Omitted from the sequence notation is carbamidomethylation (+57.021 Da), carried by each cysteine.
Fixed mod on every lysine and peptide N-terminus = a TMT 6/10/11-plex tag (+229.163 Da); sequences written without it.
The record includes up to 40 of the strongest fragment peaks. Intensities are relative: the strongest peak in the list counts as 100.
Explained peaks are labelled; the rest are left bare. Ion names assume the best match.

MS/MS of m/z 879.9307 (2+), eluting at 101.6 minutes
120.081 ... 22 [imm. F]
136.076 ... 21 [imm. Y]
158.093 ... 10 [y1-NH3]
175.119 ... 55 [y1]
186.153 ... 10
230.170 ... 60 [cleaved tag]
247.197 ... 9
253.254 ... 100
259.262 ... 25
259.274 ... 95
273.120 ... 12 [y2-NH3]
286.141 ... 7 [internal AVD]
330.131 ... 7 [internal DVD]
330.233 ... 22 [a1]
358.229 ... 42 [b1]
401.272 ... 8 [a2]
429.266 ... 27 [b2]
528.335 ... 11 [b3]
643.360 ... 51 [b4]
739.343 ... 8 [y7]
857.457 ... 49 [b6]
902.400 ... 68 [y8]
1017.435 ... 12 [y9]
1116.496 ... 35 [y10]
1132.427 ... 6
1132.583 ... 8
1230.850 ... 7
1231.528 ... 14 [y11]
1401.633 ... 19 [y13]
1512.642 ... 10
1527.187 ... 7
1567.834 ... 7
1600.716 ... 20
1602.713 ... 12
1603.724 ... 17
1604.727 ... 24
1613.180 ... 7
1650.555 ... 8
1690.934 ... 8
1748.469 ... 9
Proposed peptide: QAVDVDYTGSGFDR - firm
Modified residues: only the fixed ones | Chemical formula: C73[13C]4H116N19[15N]O27 | Calculated monoisotopic mass: 1757.8423 Da | Mass error: +2.6 ppm | Backbone bonds with an ion: 8 of 13 | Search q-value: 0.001 | Protein match: Uncharacterized protein (MGAL_10B079475, A0A8B6GZT6) | Residues: 138-151 | Observed mass: 1757.847 Da

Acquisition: Source organism: Mytilus galloprovincialis. Proteolysis was carried out with trypsin. Spectra from LTQ Orbitrap Elite.